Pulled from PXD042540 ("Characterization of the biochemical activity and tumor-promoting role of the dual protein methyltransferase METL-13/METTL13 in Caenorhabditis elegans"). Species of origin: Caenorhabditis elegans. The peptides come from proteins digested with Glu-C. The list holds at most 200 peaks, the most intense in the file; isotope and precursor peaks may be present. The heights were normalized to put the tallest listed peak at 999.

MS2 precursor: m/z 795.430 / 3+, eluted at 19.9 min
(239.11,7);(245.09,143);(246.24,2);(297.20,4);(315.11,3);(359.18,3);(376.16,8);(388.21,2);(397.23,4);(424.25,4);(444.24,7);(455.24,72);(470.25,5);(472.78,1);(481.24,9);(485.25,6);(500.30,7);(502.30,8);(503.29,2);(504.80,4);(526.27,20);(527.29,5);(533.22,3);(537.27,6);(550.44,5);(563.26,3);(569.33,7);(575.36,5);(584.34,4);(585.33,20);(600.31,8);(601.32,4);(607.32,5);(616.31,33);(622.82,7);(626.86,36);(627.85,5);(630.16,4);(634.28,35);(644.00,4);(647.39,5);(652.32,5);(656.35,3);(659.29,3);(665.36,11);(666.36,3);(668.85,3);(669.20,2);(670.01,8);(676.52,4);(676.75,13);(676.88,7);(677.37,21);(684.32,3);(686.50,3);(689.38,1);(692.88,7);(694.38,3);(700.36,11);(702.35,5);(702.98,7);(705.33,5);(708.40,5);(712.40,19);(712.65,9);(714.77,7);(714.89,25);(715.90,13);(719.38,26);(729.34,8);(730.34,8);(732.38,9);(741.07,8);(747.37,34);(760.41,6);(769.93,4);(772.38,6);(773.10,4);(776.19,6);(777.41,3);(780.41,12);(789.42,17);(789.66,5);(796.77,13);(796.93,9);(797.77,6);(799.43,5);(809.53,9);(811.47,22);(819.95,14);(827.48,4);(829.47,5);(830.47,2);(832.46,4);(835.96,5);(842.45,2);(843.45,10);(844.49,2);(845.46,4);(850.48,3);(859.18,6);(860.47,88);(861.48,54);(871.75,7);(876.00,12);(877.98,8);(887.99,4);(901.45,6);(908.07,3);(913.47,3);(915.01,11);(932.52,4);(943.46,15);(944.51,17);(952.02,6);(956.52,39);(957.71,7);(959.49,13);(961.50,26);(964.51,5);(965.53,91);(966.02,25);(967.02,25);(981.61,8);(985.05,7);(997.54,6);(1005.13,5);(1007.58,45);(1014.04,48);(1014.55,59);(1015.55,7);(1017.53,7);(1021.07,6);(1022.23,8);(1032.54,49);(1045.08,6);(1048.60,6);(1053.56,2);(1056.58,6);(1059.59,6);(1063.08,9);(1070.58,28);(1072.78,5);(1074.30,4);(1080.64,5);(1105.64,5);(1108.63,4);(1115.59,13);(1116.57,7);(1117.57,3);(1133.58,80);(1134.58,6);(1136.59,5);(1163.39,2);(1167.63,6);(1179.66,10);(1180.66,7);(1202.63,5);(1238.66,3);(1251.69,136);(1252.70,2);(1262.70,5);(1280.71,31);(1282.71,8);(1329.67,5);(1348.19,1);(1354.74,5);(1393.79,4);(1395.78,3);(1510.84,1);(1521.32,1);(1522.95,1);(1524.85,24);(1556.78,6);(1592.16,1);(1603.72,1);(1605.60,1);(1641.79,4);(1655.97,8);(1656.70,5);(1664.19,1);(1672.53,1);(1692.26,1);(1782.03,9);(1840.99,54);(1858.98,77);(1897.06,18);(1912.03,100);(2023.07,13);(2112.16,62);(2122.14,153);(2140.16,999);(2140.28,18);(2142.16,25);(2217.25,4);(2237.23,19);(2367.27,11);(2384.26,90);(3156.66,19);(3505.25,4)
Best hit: TAADQFIITATPVVQKSSAPIPE (99%)
Modifications: none
Calculated mass: 2383.2635 Da
Explained intensity: 55%
Bonds covered: 13 of 22
Species: Caenorhabditis elegans
Fragment assignments:
470.25: y9-NH3++
634.28: b6
676.88: y13++
700.36: y7
712.40: y14++
747.37: b7
789.42: precursor-H2O+++
842.45: b8-H2O
876.00: y17++
877.98: b17-NH3++
956.52: y9
961.50: b9
965.53: b19++
1014.04: b20++
1014.55: b20++ isotope
1032.54: b10
1070.58: b21++
1115.59: b11-H2O
1116.57: b11-NH3
1117.57: b11-NH3 isotope
1133.58: b11
1134.58: b11 isotope
1251.69: y12
1524.85: y15
1840.99: b18-H2O
1858.98: b18
1912.03: b19-H2O
2122.14: b21-H2O
2140.16: b21
2237.23: b22